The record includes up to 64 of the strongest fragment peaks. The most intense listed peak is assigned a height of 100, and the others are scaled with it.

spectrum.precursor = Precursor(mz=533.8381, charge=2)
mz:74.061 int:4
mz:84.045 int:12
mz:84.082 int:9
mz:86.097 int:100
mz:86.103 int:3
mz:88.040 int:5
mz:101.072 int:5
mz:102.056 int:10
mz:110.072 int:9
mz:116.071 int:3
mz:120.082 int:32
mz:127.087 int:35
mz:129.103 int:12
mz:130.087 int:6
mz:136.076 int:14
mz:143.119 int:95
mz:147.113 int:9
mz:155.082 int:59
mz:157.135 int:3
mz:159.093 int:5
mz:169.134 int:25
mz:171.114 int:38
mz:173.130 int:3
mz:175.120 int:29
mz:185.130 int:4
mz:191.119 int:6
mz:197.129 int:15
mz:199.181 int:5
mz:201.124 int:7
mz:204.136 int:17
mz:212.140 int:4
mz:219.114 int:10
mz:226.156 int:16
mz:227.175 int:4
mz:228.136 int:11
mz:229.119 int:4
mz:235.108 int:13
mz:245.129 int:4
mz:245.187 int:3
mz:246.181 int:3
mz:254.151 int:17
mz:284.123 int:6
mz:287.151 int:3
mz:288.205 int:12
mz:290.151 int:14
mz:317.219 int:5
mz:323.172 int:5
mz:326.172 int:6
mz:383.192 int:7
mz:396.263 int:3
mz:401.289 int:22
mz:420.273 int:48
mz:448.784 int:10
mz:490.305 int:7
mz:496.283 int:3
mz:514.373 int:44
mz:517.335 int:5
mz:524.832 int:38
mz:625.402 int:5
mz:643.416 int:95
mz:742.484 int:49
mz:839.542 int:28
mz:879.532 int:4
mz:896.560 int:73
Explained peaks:
| m/z | ion |
|---|---|
| 175.120 | y1 |
| 288.205 | y2 |
| 401.289 | y3 |
| 514.373 | y4 |
| 643.416 | y5 |
| 742.484 | y6 |
| 839.542 | y7 |
| 420.273 | y7^2+ |
| 896.560 | y8 |
| 448.784 | y8^2+ |
| 171.114 | b2 |
| 228.136 | b3 |
| 625.402 | y5-H2O |
| 879.532 | y8-NH3 |
| 143.119 | a2 |
| 524.832 | p-H2O^2+ |
| 127.087 | int(GP-CO) |
| 155.082 | int(GP) |
| 169.134 | int(PV-CO) |
| 197.129 | int(PV) |
| 199.181 | int(LL-CO) |
| 201.124 | int(VE-CO) |
| 227.175 | int(LL) |
| 229.119 | int(VE) |
| 254.151 | int(GPV) |
| 326.172 | int(PVE) |
| 383.192 | int(GPVE) |
| 84.045 | immonium E-H2O |
| 86.097 | immonium L/I |
| 102.056 | immonium E |
Possible identities:
- GLGPVELLLR (confidence 0.99)
Modifications: none
Mass error: +6.6 ppm
Backbone bonds with an ion: 8 of 9
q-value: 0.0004
Source protein: Serine/threonine-protein kinase N1 (PKN1, A0A3Q2IB27)
Location: 75-84
Neutral mass: 1065.662 Da
Order not shown by the fragments: G1-L2

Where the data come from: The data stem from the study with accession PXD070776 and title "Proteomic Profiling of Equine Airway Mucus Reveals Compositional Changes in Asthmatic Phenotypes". Material from Equus caballus was analysed. Conditions of this sample: material: airway mucus from bronchoalveolar lavage fluid; extract: Alcian Blue precipitated mucus pellet, FASP tryptic digest. The digest was prepared with trypsin. Note that the data were acquired on Q Exactive HF with HCD fragmentation.